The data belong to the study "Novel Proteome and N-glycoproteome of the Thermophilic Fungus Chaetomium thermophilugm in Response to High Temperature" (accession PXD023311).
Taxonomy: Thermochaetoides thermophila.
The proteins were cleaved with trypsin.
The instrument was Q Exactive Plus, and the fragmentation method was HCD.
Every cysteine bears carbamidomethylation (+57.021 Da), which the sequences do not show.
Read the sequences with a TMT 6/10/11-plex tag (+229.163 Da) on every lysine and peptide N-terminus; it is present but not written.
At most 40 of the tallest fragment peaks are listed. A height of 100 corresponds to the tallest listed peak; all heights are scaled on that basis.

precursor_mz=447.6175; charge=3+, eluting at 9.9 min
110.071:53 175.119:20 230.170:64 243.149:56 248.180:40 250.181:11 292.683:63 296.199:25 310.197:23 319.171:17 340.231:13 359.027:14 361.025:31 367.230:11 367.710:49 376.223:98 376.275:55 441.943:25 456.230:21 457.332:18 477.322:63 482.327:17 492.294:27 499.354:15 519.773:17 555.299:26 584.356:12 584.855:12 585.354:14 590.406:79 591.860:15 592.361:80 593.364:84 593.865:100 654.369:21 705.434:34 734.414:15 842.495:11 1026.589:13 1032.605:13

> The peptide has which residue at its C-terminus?
K (lysine).

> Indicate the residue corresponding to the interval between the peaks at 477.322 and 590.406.
The observed gap, 113.084, agrees with the residue mass of leucine or isoleucine (L/I), 113.084.

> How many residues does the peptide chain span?
A total of 7 residues.

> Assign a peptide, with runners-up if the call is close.
IRHDLTK (confident, 99%)

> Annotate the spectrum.
376.223 -> b4^2+, 590.406 -> y3, 230.170 -> intact tag, 477.322 -> y2, 376.275 -> y1, 110.071 -> imm H, 367.710 -> b4-17^2+, 705.434 -> y4, 441.943 -> parent-17^3+, 310.197 -> b3-17^2+, 482.327 -> b2-17, 734.414 -> b4-17, 499.354 -> b2, 250.181 -> b2^2+, 842.495 -> y5